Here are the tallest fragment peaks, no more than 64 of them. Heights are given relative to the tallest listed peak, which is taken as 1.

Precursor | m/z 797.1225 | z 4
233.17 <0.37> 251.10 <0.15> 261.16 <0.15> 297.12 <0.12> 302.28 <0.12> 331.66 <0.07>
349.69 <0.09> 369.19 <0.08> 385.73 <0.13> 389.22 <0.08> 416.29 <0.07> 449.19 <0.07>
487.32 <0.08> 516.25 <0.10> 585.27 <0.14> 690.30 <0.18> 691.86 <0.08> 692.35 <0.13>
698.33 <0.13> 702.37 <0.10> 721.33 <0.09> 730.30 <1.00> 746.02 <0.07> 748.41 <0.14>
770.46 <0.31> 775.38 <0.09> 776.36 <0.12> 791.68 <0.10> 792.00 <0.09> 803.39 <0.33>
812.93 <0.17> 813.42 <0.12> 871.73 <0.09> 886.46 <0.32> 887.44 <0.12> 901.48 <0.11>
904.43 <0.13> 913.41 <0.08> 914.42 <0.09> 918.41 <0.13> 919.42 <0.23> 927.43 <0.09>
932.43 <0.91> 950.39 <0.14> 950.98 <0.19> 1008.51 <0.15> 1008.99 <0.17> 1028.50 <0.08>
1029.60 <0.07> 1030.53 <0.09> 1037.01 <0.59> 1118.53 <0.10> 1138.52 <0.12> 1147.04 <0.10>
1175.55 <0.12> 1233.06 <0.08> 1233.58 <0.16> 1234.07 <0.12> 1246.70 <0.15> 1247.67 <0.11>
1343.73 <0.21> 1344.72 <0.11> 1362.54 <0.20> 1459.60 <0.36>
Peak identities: 1037.01: y18²⁺; 233.17: a2; 886.46: y15²⁺; 770.46: y7; 950.98: y16²⁺; 812.93: y14²⁺; 1008.51: y17²⁺; 261.16: b2; 950.39: b9; 748.41: y13²⁺; 385.73: y7²⁺; 1138.52: y20-NH3²⁺; 1175.55: y21²⁺; 901.48: y8; 1118.53: y19²⁺; 1147.04: y20²⁺; 721.33: b6; 1233.06: y22²⁺; 487.32: y5; 389.22: b3; 1028.50: y18-NH3²⁺; 691.86: y12²⁺; 1029.60: y9; 416.29: y4; 746.02: y19³⁺
Leading candidate: LFQGQM[Oxidation]N[Deamidated]GGYGDEFELSHEKMPWAGLVK
Reliability: 0.95
Elemental formula: C143H209N35O44S2; Calculated monoisotopic mass: 3184.4634 Da; Precursor mass error: -0.8 ppm; Protein match: alkaline phosphatase (Esi_0002_0097, D7FQ12); Taxon: Ectocarpus siliculosus; Order not shown by the fragments: L1-F2, G4-M6, S17-E19, P22-W23, G25-K28

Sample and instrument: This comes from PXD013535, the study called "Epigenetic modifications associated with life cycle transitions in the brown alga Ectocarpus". Species: Ectocarpus siliculosus. Sample details: strain: Ec32; material: histones from isolated nuclei; extract: acid-extracted histones, SDS-PAGE gel band, protease digest. Proteins were digested with trypsin. Which instrument and fragmentation? Q Exactive HF-X and HCD.